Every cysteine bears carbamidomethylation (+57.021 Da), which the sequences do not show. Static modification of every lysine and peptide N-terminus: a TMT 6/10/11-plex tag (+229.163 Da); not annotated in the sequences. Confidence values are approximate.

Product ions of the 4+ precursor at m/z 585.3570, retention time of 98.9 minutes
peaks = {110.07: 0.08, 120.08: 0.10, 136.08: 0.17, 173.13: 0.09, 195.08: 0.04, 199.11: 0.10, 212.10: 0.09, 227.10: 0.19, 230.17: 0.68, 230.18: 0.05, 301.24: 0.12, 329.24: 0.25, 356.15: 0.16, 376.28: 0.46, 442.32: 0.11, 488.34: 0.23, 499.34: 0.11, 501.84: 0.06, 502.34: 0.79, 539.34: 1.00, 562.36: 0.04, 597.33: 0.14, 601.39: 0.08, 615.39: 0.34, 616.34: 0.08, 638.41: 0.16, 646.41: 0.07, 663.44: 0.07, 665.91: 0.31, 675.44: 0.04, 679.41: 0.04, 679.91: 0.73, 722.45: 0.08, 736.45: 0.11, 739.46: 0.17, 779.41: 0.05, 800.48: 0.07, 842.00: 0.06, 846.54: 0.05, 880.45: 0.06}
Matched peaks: [(376.28, "y1"), (539.34, "y2"), (638.41, "y3"), (739.46, "y4"), (329.24, "b1"), (442.32, "b2"), (499.34, "b3"), (646.41, "b4"), (502.34, "b5++"), (615.39, "b7++"), (679.91, "b8++"), (736.45, "b9++"), (800.48, "b10++"), (842.00, "b11-H2O++"), (301.24, "a1"), (199.11, "PE-CO internal"), (227.10, "PE internal"), (356.15, "PEE internal"), (562.36, "GFK internal"), (675.44, "IGFK internal"), (120.08, "imm F"), (136.08, "imm Y"), (230.17, "whole tag")]
Plausible peptides: {"VIGFKPEEIQTVYK": "99%"}
Modified residues: only the fixed ones
Share of listed intensity explained: 79%
Backbone bonds with an ion: 12 of 13
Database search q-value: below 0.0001

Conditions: Species: Homo sapiens. The sample was digested using trypsin. Setup: Q Exactive HF, HCD.